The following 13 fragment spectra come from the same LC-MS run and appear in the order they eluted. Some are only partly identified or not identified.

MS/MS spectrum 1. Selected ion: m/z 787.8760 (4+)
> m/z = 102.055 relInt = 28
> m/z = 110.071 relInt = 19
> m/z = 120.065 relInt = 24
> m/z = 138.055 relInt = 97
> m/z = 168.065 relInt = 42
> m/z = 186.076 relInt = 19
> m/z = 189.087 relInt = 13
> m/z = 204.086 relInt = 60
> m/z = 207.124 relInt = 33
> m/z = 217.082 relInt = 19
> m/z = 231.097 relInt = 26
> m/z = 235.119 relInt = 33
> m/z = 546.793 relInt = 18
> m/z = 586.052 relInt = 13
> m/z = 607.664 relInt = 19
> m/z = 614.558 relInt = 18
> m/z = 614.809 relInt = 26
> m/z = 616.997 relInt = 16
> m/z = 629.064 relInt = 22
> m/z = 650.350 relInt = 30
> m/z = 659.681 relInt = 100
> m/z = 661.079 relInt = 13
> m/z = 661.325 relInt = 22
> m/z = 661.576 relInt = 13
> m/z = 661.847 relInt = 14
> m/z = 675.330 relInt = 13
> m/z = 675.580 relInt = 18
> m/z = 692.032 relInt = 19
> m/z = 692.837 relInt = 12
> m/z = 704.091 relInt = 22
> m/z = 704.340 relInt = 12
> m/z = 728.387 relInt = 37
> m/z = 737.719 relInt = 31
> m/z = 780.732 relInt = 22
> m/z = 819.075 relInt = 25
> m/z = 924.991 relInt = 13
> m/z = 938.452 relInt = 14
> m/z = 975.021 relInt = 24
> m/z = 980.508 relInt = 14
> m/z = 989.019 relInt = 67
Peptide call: (tmt)-VRPPQEEQEREQLQPHEN(deam)GEGNSET via the M+1 peak [low] / (tmt)-VRPPQEEQEREQLQPHENGEGN(deam)SET via the M+1 peak [very low]
Neutral mass: 3147.475 Da (M+1 peak)
Fragment ions, assuming the first:
m/z 659.681: b14+++
m/z 989.019: b14++
m/z 737.719: b16+++
m/z 102.055: y1-H2O
m/z 231.097: y2-H2O
m/z 819.075: b18+++
m/z 120.065: y1
m/z 780.732: b17+++
m/z 692.032: b15+++
m/z 110.071: imm. H
m/z 616.997: b13+++
m/z 661.847: b9++
m/z 980.508: b14-NH3++
m/z 924.991: b13++

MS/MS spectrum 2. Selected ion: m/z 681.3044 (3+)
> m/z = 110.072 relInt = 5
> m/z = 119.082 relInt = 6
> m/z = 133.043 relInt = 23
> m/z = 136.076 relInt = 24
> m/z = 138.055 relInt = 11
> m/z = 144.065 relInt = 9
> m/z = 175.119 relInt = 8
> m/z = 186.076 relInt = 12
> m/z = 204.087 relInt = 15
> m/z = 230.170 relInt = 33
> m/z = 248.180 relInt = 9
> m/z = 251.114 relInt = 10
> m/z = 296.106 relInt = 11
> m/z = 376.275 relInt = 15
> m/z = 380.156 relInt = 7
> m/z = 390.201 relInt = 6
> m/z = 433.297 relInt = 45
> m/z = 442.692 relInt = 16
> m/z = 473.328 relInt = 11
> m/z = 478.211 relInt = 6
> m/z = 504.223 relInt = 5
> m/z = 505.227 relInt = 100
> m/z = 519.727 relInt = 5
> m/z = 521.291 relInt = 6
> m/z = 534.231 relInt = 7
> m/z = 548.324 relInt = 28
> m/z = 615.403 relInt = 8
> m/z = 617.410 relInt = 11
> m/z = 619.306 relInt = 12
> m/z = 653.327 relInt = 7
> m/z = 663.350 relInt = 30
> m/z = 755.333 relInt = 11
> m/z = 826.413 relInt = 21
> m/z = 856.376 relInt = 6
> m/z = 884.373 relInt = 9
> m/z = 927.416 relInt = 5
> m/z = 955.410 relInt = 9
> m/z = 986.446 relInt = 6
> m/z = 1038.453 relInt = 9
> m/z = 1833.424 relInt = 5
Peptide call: (tmt)-C(cam)DP(ox)HEATC(cam)YDDGK(tmt) [moderate] / (tmt)-C(cam)DPH(ox)EATC(cam)YDDGK(tmt) [very low]
These differ only in where the modification sits.
Neutral mass: 2040.891 Da
Fragment ions, assuming the first:
m/z 505.227: b2
m/z 433.297: y2
m/z 230.170: cleaved tag
m/z 663.350: y4
m/z 548.324: y3
m/z 136.076: imm. Y
m/z 133.043: imm. C(cam)
m/z 826.413: y5
m/z 442.692: b5++
m/z 376.275: y1
m/z 755.333: b4
m/z 251.114: P(ox)H internal
m/z 1038.453: b7-H2O
m/z 955.410: b6
m/z 884.373: b5
m/z 380.156: P(ox)HE internal
m/z 478.211: b6++
m/z 986.446: y6
m/z 856.376: a5
m/z 390.201: b1
m/z 927.416: a6
m/z 110.072: imm. H
m/z 519.727: b7-H2O++

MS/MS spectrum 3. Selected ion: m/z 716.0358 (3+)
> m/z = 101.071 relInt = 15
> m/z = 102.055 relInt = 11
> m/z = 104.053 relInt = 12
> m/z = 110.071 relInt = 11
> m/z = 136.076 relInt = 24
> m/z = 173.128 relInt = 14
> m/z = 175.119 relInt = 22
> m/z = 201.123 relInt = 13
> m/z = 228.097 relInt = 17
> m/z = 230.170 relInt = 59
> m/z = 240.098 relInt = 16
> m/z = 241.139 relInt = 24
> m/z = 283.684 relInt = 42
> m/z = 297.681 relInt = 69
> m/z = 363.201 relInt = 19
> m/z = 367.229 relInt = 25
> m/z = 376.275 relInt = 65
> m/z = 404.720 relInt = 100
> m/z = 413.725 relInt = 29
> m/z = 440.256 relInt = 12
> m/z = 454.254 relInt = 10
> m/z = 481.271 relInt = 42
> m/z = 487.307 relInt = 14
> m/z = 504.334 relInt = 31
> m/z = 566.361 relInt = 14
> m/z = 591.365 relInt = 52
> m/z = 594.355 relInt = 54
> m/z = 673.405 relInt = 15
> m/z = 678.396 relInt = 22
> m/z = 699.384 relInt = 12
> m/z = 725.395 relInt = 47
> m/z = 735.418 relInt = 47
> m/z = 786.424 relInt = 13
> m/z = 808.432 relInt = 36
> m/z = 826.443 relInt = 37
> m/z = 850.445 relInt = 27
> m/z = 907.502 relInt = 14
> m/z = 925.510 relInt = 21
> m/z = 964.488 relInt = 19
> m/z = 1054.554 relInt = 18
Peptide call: (tmt)-HNLMTVEQNN(deam)GSSQK(tmt) [very high]
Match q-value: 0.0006
Neutral mass: 2145.086 Da
Fragment ions:
m/z 404.720: b5-H2O++
m/z 297.681: b3++
m/z 376.275: y1
m/z 230.170: cleaved tag
m/z 594.355: b3
m/z 591.365: y3
m/z 735.418: y5
m/z 725.395: b4
m/z 481.271: b2
m/z 826.443: b5
m/z 808.432: b5-H2O
m/z 504.334: y2
m/z 413.725: b5++
m/z 850.445: y6
m/z 367.229: b1
m/z 241.139: b2++
m/z 678.396: y4
m/z 925.510: b6
m/z 964.488: y7
m/z 363.201: b4++
m/z 1054.554: b7
m/z 101.071: imm. Q
m/z 487.307: y2-NH3
m/z 566.361: a3
m/z 907.502: b6-H2O
m/z 173.128: TV-CO internal
m/z 201.123: TV internal
m/z 104.053: imm. M
m/z 110.071: imm. H
m/z 102.055: imm. E
m/z 454.254: b6-H2O++

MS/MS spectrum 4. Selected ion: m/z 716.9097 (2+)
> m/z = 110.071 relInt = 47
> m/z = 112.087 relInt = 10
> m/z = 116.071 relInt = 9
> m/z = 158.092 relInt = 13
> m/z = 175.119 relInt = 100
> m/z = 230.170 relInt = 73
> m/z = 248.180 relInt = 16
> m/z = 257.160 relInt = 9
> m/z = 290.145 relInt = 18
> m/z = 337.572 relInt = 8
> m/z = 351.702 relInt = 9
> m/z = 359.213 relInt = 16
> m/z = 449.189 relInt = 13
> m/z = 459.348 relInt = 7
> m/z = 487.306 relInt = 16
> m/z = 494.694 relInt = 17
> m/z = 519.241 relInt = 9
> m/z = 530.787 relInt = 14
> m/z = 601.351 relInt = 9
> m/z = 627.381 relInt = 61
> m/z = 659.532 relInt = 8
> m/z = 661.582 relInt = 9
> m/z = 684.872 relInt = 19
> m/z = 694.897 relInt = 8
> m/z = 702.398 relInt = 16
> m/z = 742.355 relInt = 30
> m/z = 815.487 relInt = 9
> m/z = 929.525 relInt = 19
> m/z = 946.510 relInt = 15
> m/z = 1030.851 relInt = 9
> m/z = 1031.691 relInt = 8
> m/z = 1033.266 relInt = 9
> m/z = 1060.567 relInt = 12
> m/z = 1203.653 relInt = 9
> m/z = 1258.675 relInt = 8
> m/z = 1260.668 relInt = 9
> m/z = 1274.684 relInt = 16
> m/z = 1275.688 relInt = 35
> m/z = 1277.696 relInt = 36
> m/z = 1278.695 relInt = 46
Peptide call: (tmt)-KENTLNMVVR [low] / K(tmt)ENTLNMVVR [low]
These differ only in where the modification sits.
From protein: Serine protease HTRA1 (Htra1, Q9R118)
Location: 454-463
Neutral mass: 1431.805 Da
Fragment ions, assuming the first:
m/z 175.119: y1
m/z 230.170: cleaved tag
m/z 929.525: b6
m/z 487.306: b2
m/z 702.398: b4
m/z 946.510: y8
m/z 530.787: b7++
m/z 158.092: y1-NH3
m/z 1060.567: b7
m/z 112.087: imm. R-NH3
m/z 815.487: b5
m/z 257.160: y2-NH3
m/z 601.351: b3

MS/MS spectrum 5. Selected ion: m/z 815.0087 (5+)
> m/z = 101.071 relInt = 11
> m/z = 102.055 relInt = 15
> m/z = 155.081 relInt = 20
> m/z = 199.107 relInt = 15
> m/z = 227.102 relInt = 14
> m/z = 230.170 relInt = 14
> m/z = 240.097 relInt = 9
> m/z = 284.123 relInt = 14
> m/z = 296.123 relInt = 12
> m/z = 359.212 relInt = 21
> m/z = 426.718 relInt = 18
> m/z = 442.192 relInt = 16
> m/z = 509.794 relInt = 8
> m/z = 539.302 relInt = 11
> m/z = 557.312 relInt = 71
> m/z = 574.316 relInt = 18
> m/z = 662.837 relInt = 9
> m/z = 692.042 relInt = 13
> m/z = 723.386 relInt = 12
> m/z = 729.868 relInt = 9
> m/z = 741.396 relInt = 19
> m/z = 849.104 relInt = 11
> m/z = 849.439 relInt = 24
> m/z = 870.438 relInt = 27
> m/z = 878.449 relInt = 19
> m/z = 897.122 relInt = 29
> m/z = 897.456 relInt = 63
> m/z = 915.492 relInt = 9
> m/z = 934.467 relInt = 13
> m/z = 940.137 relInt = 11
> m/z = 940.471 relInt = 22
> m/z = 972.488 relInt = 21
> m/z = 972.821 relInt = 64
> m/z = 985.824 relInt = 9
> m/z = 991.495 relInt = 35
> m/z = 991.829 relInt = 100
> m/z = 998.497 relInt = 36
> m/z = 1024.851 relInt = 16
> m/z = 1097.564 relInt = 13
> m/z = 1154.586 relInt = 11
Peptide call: (tmt)-EPTPSEQVGPEGSGSAAGESRPILTEEERQEQTK(tmt) via the M+2 peak [high]
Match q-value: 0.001
From protein: UBX domain-containing protein 1 (Ubxn1, Q922Y1)
Location: 63-96
Neutral mass: 4070.007 Da (M+2 peak)
Fragment ions:
m/z 991.829: y26+++ iso1
m/z 557.312: b3
m/z 972.821: y25+++ iso1
m/z 897.456: y23+++ iso1
m/z 998.497: b7
m/z 991.495: y26+++
m/z 897.122: y23+++
m/z 870.438: b6
m/z 849.439: y21+++ iso1
m/z 940.471: y24+++ iso1
m/z 972.488: y25+++
m/z 359.212: b1
m/z 155.081: GP internal
m/z 741.396: b5
m/z 574.316: y7++
m/z 442.192: PSEQ internal
m/z 199.107: PT internal
m/z 102.055: imm. E
m/z 284.123: GPE internal
m/z 227.102: PE internal
m/z 230.170: cleaved tag
m/z 1097.564: b8
m/z 723.386: b5-H2O
m/z 1154.586: b9
m/z 849.104: y21+++
m/z 101.071: imm. Q
m/z 539.302: b3-H2O
m/z 940.137: y24+++
m/z 915.492: y13++
m/z 509.794: y6++

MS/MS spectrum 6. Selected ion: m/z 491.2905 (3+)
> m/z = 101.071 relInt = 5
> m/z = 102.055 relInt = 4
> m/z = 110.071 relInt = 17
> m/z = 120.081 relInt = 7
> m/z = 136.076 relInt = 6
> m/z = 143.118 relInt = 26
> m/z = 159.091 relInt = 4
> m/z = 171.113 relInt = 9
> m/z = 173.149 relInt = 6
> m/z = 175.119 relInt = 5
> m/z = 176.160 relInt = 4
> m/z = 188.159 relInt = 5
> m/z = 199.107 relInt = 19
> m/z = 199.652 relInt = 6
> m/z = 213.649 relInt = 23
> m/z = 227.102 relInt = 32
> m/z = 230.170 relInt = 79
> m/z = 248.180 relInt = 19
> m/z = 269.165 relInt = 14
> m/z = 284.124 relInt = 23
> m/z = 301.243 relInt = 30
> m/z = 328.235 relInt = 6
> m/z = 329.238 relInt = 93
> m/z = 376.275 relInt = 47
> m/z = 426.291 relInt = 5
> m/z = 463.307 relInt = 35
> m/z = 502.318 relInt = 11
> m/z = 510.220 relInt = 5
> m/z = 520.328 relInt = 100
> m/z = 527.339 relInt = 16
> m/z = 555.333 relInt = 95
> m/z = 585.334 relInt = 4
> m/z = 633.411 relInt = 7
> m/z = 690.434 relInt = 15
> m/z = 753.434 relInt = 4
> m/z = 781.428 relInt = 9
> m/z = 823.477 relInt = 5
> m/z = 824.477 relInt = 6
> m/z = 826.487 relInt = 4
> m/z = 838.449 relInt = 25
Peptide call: (tmt)-VPEPEGLGSK(tmt) via the M+1 peak [very high]
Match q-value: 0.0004
From protein: Isoform PLEC-1A of Plectin (Plec, Q9QXS1-3)
Location: 8-17
Neutral mass: 1470.850 Da (M+1 peak)
Fragment ions:
m/z 520.328: y3
m/z 555.333: b3
m/z 329.238: b1
m/z 230.170: cleaved tag
m/z 376.275: y1
m/z 463.307: y2
m/z 227.102: PE internal
m/z 301.243: a1
m/z 143.118: GL-CO internal
m/z 838.449: b6
m/z 284.124: PEG internal
m/z 199.107: PE-CO internal
m/z 527.339: a3
m/z 690.434: y5
m/z 502.318: y3-H2O
m/z 171.113: GL internal
m/z 781.428: b5
m/z 633.411: y4
m/z 426.291: b2
m/z 510.220: PEPEG internal
m/z 102.055: imm. E
m/z 753.434: a5

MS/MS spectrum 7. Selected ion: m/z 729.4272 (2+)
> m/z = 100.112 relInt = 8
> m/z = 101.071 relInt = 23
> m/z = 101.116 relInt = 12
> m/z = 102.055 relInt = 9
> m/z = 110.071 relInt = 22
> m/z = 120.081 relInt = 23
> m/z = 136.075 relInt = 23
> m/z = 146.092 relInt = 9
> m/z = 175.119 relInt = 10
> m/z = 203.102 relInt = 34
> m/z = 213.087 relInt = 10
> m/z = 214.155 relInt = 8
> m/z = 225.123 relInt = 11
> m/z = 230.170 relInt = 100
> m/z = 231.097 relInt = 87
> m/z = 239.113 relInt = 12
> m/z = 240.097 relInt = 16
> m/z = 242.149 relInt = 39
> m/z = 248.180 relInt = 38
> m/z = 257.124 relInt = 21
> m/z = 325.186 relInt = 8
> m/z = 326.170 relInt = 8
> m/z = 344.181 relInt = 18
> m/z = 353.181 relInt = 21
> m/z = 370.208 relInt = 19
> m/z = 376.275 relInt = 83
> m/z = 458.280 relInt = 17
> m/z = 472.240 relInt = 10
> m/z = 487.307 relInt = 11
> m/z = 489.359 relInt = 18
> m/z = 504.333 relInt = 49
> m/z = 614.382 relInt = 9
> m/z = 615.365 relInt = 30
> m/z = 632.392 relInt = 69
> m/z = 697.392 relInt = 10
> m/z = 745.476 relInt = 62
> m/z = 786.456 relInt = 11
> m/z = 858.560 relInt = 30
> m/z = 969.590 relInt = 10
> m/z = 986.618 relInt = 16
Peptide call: TELQQLIQQK(tmt) [very high]
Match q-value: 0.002
From protein: Phosphoinositide 3-kinase regulatory subunit 4 (Pik3r4, Q8VD65)
Location: 942-951
Neutral mass: 1456.840 Da
Fragment ions:
m/z 230.170: cleaved tag
m/z 231.097: b2
m/z 376.275: y1
m/z 632.392: y3
m/z 745.476: y4
m/z 504.333: y2
m/z 242.149: LQ internal
m/z 203.102: a2
m/z 858.560: y5
m/z 615.365: y3-NH3
m/z 101.071: imm. Q
m/z 257.124: QQ internal
m/z 370.208: LQQ internal
m/z 344.181: b3
m/z 986.618: y6
m/z 487.307: y2-NH3
m/z 969.590: y6-NH3
m/z 472.240: b4
m/z 213.087: b2-H2O
m/z 102.055: imm. E
m/z 614.382: y8++
m/z 214.155: LQ-CO internal
m/z 326.170: b3-H2O

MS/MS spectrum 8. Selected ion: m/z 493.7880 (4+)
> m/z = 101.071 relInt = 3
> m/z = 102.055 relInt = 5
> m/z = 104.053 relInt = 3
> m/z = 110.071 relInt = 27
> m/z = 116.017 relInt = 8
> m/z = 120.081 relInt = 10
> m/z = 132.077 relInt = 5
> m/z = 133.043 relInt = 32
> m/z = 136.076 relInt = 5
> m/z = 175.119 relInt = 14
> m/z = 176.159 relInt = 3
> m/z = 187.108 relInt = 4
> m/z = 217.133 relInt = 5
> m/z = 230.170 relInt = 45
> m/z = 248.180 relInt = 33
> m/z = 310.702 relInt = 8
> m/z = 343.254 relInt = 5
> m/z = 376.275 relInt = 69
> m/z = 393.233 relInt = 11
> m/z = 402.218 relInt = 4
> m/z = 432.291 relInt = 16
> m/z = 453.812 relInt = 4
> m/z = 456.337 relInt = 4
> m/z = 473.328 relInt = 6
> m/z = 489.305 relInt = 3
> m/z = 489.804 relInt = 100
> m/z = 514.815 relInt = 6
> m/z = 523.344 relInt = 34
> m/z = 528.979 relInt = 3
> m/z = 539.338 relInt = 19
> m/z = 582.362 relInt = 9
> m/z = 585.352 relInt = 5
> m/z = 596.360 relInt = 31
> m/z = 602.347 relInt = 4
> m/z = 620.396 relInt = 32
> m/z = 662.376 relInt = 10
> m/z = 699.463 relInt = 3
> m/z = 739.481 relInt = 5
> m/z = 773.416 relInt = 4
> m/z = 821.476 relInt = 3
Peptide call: (tmt)-YLK(tmt)DVNC(cam)PFK(tmt) via the M+1 peak [very high]
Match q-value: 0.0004
From protein: RNA transcription, translation and transport factor protein (RTRAF, Q9CQE8)
Location: 63-72
Neutral mass: 1971.123 Da (M+1 peak)
Fragment ions:
m/z 489.804: b4++
m/z 376.275: y1
m/z 230.170: cleaved tag
m/z 523.344: y2
m/z 620.396: y3
m/z 133.043: imm. C(cam)
m/z 596.360: b6++
m/z 539.338: b5++
m/z 432.291: b3++
m/z 393.233: b1
m/z 120.081: imm. F
m/z 310.702: y3++
m/z 136.076: imm. Y

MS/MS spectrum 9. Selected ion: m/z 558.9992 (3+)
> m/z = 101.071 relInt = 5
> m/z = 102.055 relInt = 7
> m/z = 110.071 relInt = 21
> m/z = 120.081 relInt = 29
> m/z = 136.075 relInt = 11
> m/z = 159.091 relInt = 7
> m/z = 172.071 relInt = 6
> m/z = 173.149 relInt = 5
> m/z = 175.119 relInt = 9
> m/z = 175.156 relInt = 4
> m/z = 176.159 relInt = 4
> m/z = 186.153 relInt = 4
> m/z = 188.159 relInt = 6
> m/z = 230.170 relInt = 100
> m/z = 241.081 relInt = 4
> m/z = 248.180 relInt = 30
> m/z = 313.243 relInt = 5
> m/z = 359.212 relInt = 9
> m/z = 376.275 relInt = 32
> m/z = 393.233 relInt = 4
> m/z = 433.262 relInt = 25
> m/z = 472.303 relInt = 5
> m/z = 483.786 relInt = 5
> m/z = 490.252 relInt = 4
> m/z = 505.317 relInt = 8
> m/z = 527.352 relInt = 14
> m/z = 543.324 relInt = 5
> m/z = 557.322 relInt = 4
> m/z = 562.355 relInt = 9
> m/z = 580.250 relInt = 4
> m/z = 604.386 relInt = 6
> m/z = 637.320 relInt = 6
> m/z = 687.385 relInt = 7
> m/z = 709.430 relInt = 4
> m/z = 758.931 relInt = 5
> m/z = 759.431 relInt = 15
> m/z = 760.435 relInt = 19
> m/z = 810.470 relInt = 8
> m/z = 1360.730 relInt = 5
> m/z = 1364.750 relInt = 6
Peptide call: (tmt)-YK(tmt)DTFWK(tmt) [very high]
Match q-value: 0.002
From protein: Scaffold protein ILK (Ilk, O55222)
Location: 164-170
Neutral mass: 1673.976 Da
Fragment ions:
m/z 230.170: cleaved tag
m/z 376.275: y1
m/z 120.081: imm. F
m/z 433.262: b3++
m/z 136.075: imm. Y
m/z 562.355: y2
m/z 810.470: y4
m/z 159.091: imm. W
m/z 483.786: b4++
m/z 557.322: b5++
m/z 709.430: y3
m/z 393.233: b1

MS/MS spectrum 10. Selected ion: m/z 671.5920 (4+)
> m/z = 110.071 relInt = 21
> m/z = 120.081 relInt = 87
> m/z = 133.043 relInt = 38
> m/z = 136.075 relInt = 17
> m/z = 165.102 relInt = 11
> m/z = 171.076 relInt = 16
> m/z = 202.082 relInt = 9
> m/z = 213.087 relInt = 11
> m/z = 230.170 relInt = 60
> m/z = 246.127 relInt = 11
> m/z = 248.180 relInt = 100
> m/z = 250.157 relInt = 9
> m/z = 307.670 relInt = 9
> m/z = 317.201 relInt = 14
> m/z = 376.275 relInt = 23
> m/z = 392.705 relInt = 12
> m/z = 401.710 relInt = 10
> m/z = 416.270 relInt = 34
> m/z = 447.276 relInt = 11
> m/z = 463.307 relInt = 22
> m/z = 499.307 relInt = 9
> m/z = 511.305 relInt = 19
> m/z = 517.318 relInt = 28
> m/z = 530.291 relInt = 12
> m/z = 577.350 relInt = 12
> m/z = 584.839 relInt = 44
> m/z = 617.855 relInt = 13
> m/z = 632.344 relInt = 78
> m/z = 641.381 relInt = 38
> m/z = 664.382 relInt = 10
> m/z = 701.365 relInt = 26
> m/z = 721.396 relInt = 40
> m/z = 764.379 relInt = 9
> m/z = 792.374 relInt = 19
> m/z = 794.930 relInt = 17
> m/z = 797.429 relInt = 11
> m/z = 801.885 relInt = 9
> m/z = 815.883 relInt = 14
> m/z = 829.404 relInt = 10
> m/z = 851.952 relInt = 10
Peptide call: (tmt)-NWPSDEMPDFPK(tmt)SDDSK(tmt) via the M+1 peak [moderate]
Neutral mass: 2682.339 Da (M+1 peak)
Fragment ions:
m/z 120.081: imm. F
m/z 230.170: cleaved tag
m/z 376.275: y1
m/z 463.307: y2
m/z 617.855: y7++
m/z 530.291: b2
m/z 797.429: y10++
m/z 829.404: b5

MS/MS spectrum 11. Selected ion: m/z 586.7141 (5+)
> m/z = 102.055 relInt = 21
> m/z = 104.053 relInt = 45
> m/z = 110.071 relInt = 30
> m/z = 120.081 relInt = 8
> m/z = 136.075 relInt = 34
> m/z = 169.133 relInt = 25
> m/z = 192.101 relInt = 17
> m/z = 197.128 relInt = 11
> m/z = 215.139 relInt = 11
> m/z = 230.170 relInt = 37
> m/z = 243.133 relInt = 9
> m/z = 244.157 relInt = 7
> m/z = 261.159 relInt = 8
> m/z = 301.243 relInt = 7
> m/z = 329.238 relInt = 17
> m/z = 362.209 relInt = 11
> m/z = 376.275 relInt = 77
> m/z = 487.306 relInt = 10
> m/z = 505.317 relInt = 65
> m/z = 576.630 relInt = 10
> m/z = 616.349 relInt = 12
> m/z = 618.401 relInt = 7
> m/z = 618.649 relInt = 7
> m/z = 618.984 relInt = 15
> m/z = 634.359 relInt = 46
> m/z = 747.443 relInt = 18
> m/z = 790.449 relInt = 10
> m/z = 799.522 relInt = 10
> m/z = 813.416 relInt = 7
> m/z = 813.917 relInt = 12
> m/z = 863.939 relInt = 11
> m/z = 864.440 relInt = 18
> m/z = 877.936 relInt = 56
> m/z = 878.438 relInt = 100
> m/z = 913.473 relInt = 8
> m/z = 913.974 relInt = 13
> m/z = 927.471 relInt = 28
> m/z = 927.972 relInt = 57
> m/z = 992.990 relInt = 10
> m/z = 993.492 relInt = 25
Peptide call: (tmt)-VWAHYEERPVEEVMPVLEEK(tmt) via the M+2 peak [very high]
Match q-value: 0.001
From protein: Staphylococcal nuclease domain-containing protein 1 (Snd1, Q78PY7)
Location: 657-676
Neutral mass: 2928.534 Da (M+2 peak)
Fragment ions:
m/z 878.438: b12++ iso1
m/z 376.275: y1
m/z 505.317: y2
m/z 927.972: b13++ iso1
m/z 877.936: b12++
m/z 634.359: y3
m/z 104.053: imm. M
m/z 230.170: cleaved tag
m/z 136.075: imm. Y
m/z 110.071: imm. H
m/z 927.471: b13++
m/z 169.133: PV-CO internal
m/z 993.492: b14++ iso1
m/z 102.055: imm. E
m/z 747.443: y4
m/z 329.238: b1
m/z 618.984: b13+++ iso1
m/z 813.917: b11++ iso1
m/z 616.349: y3-H2O
m/z 362.209: b4++
m/z 215.139: LE-CO internal
m/z 197.128: PV internal
m/z 992.990: b14++
m/z 487.306: y2-H2O
m/z 243.133: LE internal
m/z 618.649: b13+++
m/z 244.157: y2-H2O++
m/z 813.416: b11++
m/z 301.243: a1

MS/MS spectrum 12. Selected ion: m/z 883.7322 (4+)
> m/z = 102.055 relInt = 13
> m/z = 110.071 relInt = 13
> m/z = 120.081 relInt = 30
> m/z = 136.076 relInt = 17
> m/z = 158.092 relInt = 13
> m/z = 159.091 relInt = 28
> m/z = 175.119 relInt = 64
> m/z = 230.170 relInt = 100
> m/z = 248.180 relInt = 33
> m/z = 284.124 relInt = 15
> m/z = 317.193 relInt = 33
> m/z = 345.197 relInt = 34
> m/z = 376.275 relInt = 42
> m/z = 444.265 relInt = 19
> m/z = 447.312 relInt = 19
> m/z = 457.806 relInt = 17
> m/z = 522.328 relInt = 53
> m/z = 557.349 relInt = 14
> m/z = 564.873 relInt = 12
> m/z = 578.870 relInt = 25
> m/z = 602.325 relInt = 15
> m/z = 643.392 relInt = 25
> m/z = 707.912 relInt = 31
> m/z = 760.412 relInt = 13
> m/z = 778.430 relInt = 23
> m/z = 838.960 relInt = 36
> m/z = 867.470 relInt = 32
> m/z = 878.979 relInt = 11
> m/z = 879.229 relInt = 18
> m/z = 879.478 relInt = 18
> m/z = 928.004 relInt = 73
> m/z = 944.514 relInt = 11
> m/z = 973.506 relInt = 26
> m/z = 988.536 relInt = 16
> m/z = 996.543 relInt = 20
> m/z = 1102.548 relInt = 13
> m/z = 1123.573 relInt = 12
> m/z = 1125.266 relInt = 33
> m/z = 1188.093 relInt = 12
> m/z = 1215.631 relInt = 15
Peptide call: (tmt)-DVIK(tmt)EIEEFDGLEALRLEGNTVGVEAAR via the M+1 peak [very high]
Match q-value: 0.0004
From protein: Ran GTPase-activating protein 1 (Rangap1, P46061)
Location: 40-67
Neutral mass: 3530.900 Da (M+1 peak)
Fragment ions:
m/z 230.170: cleaved tag
m/z 928.004: y18++
m/z 175.119: y1
m/z 522.328: b5++
m/z 838.960: b10++
m/z 345.197: b1
m/z 317.193: y3
m/z 867.470: b11++
m/z 707.912: b8++
m/z 120.081: imm. F
m/z 973.506: y10
m/z 643.392: b7++
m/z 578.870: b6++
m/z 778.430: y15++
m/z 444.265: b2
m/z 879.229: precursor-NH3++++
m/z 879.478: precursor-NH3++++ iso1
m/z 457.806: b4++
m/z 988.536: b13++
m/z 1215.631: y12
m/z 602.325: y6
m/z 557.349: b3
m/z 158.092: y1-NH3
m/z 102.055: imm. E
m/z 1102.548: y11
m/z 1188.093: y22++
m/z 1123.573: y21++
m/z 878.979: precursor-H2O++++

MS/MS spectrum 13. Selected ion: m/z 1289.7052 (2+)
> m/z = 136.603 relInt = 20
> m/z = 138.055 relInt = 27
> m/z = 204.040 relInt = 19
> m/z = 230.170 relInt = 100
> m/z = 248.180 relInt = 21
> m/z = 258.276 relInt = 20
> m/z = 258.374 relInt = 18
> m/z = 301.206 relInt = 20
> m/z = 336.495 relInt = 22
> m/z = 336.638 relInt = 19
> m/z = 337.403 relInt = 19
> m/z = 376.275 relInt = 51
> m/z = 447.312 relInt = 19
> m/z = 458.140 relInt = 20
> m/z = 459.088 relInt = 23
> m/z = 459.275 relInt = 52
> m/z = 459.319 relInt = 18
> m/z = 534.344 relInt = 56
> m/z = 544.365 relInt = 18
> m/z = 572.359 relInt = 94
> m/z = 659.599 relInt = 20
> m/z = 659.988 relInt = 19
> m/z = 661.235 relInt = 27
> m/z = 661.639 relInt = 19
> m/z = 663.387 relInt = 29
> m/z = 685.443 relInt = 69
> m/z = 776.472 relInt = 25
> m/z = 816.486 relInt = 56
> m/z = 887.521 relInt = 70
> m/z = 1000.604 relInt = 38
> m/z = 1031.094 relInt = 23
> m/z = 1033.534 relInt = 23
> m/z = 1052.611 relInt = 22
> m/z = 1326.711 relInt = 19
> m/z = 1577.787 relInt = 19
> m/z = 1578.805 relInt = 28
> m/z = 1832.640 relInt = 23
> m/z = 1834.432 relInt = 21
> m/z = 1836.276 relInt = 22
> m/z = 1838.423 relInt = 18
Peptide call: (tmt)-AGTLIMALHDASDYLLESAK(tmt) via the M+1 peak [very high]
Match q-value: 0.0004
From protein: Ceramide synthase 2 (Cers2, Q924Z4)
Location: 231-250
Neutral mass: 2577.396 Da (M+1 peak)
Fragment ions:
m/z 230.170: cleaved tag
m/z 572.359: b4
m/z 887.521: b7
m/z 685.443: b5
m/z 534.344: y3
m/z 816.486: b6
m/z 459.275: b3
m/z 376.275: y1
m/z 1000.604: b8
m/z 663.387: y4
m/z 776.472: y5
m/z 1052.611: y7
m/z 301.206: b1
m/z 447.312: y2
m/z 1577.787: y12
m/z 544.365: a4

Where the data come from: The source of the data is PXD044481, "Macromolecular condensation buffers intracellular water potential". The sample derives from Mus musculus. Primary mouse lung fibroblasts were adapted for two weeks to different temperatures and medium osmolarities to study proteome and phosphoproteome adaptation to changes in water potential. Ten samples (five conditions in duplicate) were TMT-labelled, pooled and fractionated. The sample: material: primary lung fibroblasts; tmt channels: control, hypoosmotic, hyperosmotic, low temperature, high temperature (duplicates) mixed in one run. Digestion protease: trypsin. Spectra were recorded on Q Exactive using HCD fragmentation.